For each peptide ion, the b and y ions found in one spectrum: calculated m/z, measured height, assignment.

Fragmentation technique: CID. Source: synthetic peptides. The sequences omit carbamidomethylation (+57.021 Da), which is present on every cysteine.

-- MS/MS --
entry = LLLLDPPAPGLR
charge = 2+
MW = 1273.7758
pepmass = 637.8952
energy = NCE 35
#m/z	rel. int.	Ion
227.175	7	b2
288.203	1	y2
305.687	1	y6^2+
340.259	15	b3
345.224	1	y3
354.214	5	y7^2+
411.727	2	y8^2+
442.277	11	y4
453.344	11	b4
468.269	1	y9^2+
513.314	1	y5
524.811	13	y10^2+
568.370	61	b5
581.353	2	y11^2+
610.367	7	y6
665.423	2	b6
707.420	100	y7
762.476	2	b7
822.447	33	y8
833.513	9	b8
930.566	1	b9
935.531	11	y9
987.587	1	b10
1048.615	9	y10
1100.671	1	b11
1161.699	1	y11

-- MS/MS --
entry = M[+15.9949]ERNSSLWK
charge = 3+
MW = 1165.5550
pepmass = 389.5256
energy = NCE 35
#m/z	rel. int.	Ion
147.113	8	y1
167.100	1	y2^2+
217.097	2	b3^2+
223.642	4	y3^2+
310.674	5	y5^2+
361.150	12	b6^2+
367.695	5	y6^2+
417.692	2	b7^2+
433.186	3	b3
446.276	100	y3
510.267	15	y8^2+
510.732	25	b8^2+
533.308	36	y4
547.229	11	b4
620.340	7	y5
634.261	3	b5
721.293	3	b6
734.383	1	y6
834.377	4	b7
890.484	1	y7

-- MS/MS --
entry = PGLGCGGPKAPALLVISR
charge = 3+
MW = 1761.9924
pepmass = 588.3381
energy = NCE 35
#m/z	rel. int.	Ion
175.119	1	y1
188.121	1	y3^2+
237.655	1	y4^2+
262.151	2	y2
268.166	2	b3
294.197	1	y5^2+
325.187	2	b4
350.739	1	y6^2+
375.235	9	y3
386.258	1	y7^2+
412.708	1	b9^2+
434.784	16	y8^2+
448.226	9	b10^2+
470.303	3	y9^2+
474.303	23	y4
485.218	3	b5
496.753	3	b11^2+
534.350	3	y10^2+
542.239	2	b6
587.388	1	y5
599.261	3	b7
611.388	6	y12^2+
639.898	5	y13^2+
645.355	6	b14^2+
694.890	4	b15^2+
696.313	100	b8
700.472	14	y6
719.914	5	y14^2+
748.424	30	y15^2+
751.432	2	b16^2+
771.509	7	y7
794.948	1	b17^2+
804.966	29	y16^2+
824.408	11	b9
833.477	53	y17^2+
868.561	25	y8
895.445	11	b10
939.599	5	y9
992.498	1	b11
1063.535	1	b12
1067.693	1	y10
1164.746	1	y11
1176.619	1	b13
1221.768	1	y12
1278.789	1	y13
1289.703	1	b14
1388.772	1	b15

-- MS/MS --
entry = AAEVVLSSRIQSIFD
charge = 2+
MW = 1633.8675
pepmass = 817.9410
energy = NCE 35
#m/z	rel. int.	Ion
272.124	1	b3
281.113	25	y2
371.193	2	b4
394.197	4	y3
457.259	4	b9^2+
470.261	4	b5
481.229	27	y4
483.256	1	y8^2+
513.801	7	b10^2+
526.772	1	y9^2+
577.830	14	b11^2+
583.314	9	y10^2+
583.345	9	b6
609.288	25	y5
621.346	21	b12^2+
670.377	9	b7
677.888	40	b13^2+
682.383	2	y12^2+
722.372	11	y6
751.422	100	b14^2+
757.409	4	b8
782.422	3	y14^2+
878.473	3	y7
913.510	25	b9
965.505	5	y8
1026.594	67	b10
1052.537	6	y9
1154.653	98	b11
1165.621	4	y10
1241.685	16	b12
1264.690	1	y11
1354.769	38	b13
1492.801	1	y13

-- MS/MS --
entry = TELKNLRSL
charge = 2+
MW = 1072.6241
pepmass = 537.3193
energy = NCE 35
#m/z	rel. int.	Ion
219.134	1	y2
231.098	24	b2
244.663	1	y4^2+
293.663	1	b5^2+
344.182	7	b3
365.732	13	y6^2+
375.235	8	y3
422.274	100	y7^2+
428.256	14	b7^2+
471.772	6	b8^2+
472.277	6	b4
486.795	4	y8^2+
488.319	18	y4
586.320	4	b5
602.362	82	y5
699.404	2	b6
730.457	35	y6
843.541	27	y7
855.505	1	b7
942.537	1	b8
972.584	1	y8

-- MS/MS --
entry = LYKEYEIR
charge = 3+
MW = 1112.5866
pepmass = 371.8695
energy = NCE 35
#m/z	rel. int.	Ion
144.605	1	y2^2+
175.119	2	y1
203.128	1	b3^2+
209.126	1	y3^2+
267.650	1	b4^2+
277.155	3	b2
288.203	10	y2
290.658	1	y4^2+
349.181	2	b5^2+
355.179	1	y5^2+
405.250	1	b3
413.703	3	b6^2+
417.246	5	y3
419.227	41	y6^2+
470.245	1	b7^2+
500.759	100	y7^2+
534.292	1	b4
580.309	2	y4
697.356	1	b5
709.352	5	y5
826.398	1	b6
837.446	1	y6

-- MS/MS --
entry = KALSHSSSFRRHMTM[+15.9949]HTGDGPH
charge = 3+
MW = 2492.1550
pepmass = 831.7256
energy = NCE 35
#m/z	rel. int.	Ion
253.130	3	y2
292.127	2	y6^2+
310.151	37	y3
313.223	4	b3
400.255	4	b4
482.199	6	y5
537.314	4	b5
583.247	9	y6
618.748	8	y11^2+
624.346	3	b6
629.344	2	b11^2+
696.798	4	y12^2+
697.874	5	b12^2+
711.378	4	b7
720.306	4	y7
763.394	12	b13^2+
774.849	8	y13^2+
813.918	52	b14^2+
848.383	4	y14^2+
867.341	1	y8
887.435	4	b15^2+
945.479	1	b9
955.965	16	b16^2+
968.389	1	y9
978.931	8	y17^2+
1006.489	3	b17^2+
1034.999	1	b18^2+
1047.461	6	y18^2+
1090.977	17	y19^2+
1092.513	100	b19^2+
1101.580	6	b10
1121.024	27	b20^2+
1147.519	11	y20^2+
1169.550	8	b21^2+

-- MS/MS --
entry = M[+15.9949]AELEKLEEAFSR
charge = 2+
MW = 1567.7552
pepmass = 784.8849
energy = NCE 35
#m/z	rel. int.	Ion
219.080	1	b2
262.151	4	y2
348.122	22	b3
409.219	13	y3
416.218	1	b7^2+
426.217	1	y7^2+
461.206	9	b4
480.257	40	y4
490.264	5	y8^2+
545.260	4	b9^2+
554.785	6	y9^2+
580.779	2	b10^2+
590.249	14	b5
609.299	52	y5
611.327	16	y10^2+
654.313	3	b11^2+
675.849	19	y11^2+
711.367	10	y12^2+
718.344	5	b6
738.342	77	y6
831.428	15	b7
851.426	100	y7
960.471	13	b8
979.521	90	y8
1089.513	18	b9
1108.563	58	y9
1160.550	6	b10
1221.647	49	y10
1307.619	4	b11
1350.690	11	y11
1394.651	3	b12
1421.727	3	y12

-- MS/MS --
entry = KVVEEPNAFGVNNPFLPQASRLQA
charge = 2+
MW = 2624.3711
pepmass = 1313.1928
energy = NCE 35
#m/z	rel. int.	Ion
456.282	1	b4
487.299	2	y4
574.331	4	y5
585.324	5	b5
645.368	3	y6
671.367	1	y12^2+
682.377	1	b6
728.389	1	y13^2+
748.381	1	b14^2+
773.426	2	y7
796.420	2	b7
806.434	1	y15^2+
867.457	3	b8
870.479	100	y8
878.457	1	b16^2+
915.487	1	y17^2+
972.508	1	y18^2+
983.563	14	y9
1014.525	8	b9
1021.034	5	y19^2+
1026.531	1	b19^2+
1071.547	2	b10
1085.556	1	y20^2+
1130.632	3	y10
1148.098	5	b21^2+
1150.077	1	y21^2+
1170.615	8	b11
1199.611	1	y22^2+
1204.640	6	b22^2+
1227.684	33	y11
1249.145	1	y23^2+
1268.669	13	b23^2+
1284.658	5	b12
1341.727	10	y12
1398.701	12	b13
1455.770	15	y13
1495.754	1	b14
1554.839	3	y14
1611.860	17	y15
1642.822	4	b15
1755.906	31	b16
1758.929	11	y16
1829.966	3	y17
1852.959	1	b17
1944.009	1	y18
1981.018	1	b18

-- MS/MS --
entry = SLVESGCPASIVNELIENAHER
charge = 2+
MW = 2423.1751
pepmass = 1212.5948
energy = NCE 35
#m/z	rel. int.	Ion
429.234	3	b4
441.220	11	y3
512.258	10	y4
516.266	1	b5
573.288	2	b6
626.300	33	y5
662.336	1	y11^2+
733.319	8	b7
755.343	58	y6
762.394	1	y13^2+
797.913	2	y14^2+
830.371	3	b8
846.439	14	y15^2+
868.427	49	y7
901.408	8	b9
954.965	28	y17^2+
981.511	37	y8
988.440	2	b10
1061.018	1	b20^2+
1063.003	9	y19^2+
1101.525	9	b11
1110.554	19	y9
1125.539	2	b21^2+
1169.079	3	y21^2+
1200.593	6	b12
1224.597	60	y10
1314.636	4	b13
1323.665	71	y11
1436.749	24	y12
1443.678	7	b14
1523.781	31	y13
1556.762	7	b15
1594.818	5	y14
1669.847	8	b16
1691.871	100	y15
1798.889	6	b17
1851.902	8	y16
1908.923	10	y17
1912.932	4	b18
1983.969	5	b19
1995.955	5	y18

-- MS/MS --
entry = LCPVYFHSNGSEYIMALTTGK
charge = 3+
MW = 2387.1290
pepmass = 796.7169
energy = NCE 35
#m/z	rel. int.	Ion
260.160	2	y5^2+
274.122	100	b2
305.182	6	y3
361.199	4	y7^2+
406.230	13	y4
417.741	3	y8^2+
459.221	8	b7^2+
470.243	21	b4
499.273	1	y9^2+
519.314	16	y5
559.758	30	b9^2+
588.269	8	b10^2+
590.351	39	y6
607.310	3	y11^2+
631.785	15	b11^2+
633.307	13	b5
635.821	15	y12^2+
692.842	27	y13^2+
696.306	30	b12^2+
721.391	67	y7
736.359	15	y14^2+
777.838	48	b13^2+
780.375	79	b6
804.888	5	y15^2+
834.380	77	b14^2+
834.475	77	y8
878.422	28	y16^2+
899.900	35	b15^2+
917.434	7	b7
935.419	28	b16^2+
959.954	46	y17^2+
991.961	27	b17^2+
997.539	22	y9
1009.488	8	y18^2+
1042.484	25	b18^2+
1118.509	3	b9
1121.519	2	b20^2+
1126.581	10	y10
1175.530	2	b10
1213.613	4	y11
1270.635	5	y12
1471.710	4	y14
1554.668	2	b13
1608.769	3	y15
1755.837	1	y16

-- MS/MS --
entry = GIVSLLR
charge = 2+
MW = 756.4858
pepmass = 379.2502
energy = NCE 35
#m/z	rel. int.	Ion
171.113	36	b2
175.119	7	y1
270.181	25	b3
288.203	15	y2
294.197	27	y5^2+
350.739	1	y6^2+
357.213	9	b4
401.287	16	y3
470.297	9	b5
488.319	56	y4
583.381	5	b6
587.388	100	y5
700.472	1	y6

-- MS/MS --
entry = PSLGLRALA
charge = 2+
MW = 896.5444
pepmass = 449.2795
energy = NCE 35
#m/z	rel. int.	Ion
185.092	31	b2
203.139	3	y2
215.642	1	y4^2+
272.184	1	y5^2+
274.176	1	y3
298.176	8	b3
312.695	8	b6^2+
348.214	16	b7^2+
355.198	6	b4
357.237	5	y7^2+
400.753	1	y8^2+
404.756	66	b8^2+
430.277	17	y4
468.282	4	b5
543.361	18	y5
600.383	100	y6
624.383	9	b6
695.420	17	b7
713.467	89	y7
800.499	44	y8
808.504	4	b8

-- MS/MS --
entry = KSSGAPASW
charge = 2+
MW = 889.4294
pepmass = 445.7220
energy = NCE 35
#m/z	rel. int.	Ion
205.097	47	y1
216.116	2	b5^2+
216.134	2	b2
264.642	1	b6^2+
292.129	37	y2
300.161	1	b7^2+
303.166	2	b3
343.677	3	b8^2+
360.188	2	b4
363.166	2	y3
431.225	82	b5
460.219	74	y4
528.278	3	b6
531.256	2	y5
588.278	3	y6
599.315	42	b7
675.310	2	y7
686.347	100	b8
762.342	1	y8